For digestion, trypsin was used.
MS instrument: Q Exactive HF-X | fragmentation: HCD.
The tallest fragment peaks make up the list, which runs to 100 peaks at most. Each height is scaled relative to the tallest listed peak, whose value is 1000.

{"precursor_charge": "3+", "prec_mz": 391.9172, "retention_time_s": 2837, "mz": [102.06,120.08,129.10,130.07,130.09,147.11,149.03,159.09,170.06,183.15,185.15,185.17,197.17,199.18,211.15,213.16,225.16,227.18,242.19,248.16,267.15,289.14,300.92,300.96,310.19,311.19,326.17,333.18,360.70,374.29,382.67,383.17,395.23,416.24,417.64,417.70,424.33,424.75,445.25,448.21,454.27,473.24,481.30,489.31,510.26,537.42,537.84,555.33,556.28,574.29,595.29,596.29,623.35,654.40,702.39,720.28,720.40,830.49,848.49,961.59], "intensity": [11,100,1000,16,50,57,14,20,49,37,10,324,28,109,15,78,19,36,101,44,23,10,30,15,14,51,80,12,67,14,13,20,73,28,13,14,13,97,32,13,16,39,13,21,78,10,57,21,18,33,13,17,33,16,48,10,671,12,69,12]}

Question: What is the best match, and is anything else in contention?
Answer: VLLKPIDFTK
Posterior probability: 0.99

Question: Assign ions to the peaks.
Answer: 147.11 = y1 | 248.16 = y2 | 395.23 = y3 | 510.26 = y4 | 623.35 = y5 | 720.40 = y6 | 360.70 = y6²⁺ | 848.49 = y7 | 424.75 = y7²⁺ | 961.59 = y8 | 481.30 = y8²⁺ | 537.84 = y9²⁺ | 213.16 = b2 | 129.10 = y1-H2O | 130.09 = y1-NH3 | 702.39 = y6-H2O | 830.49 = y7-H2O | 416.24 = y7-NH3²⁺ | 185.17 = a2 | 183.15 = internal PI-CO | 199.18 = internal LL-CO | 211.15 = internal PI | 227.18 = internal LL | 242.19 = internal LK | 326.17 = internal PID | 454.27 = internal KPID | 473.24 = internal PIDF | 574.29 = internal PIDFT | 120.08 = immonium F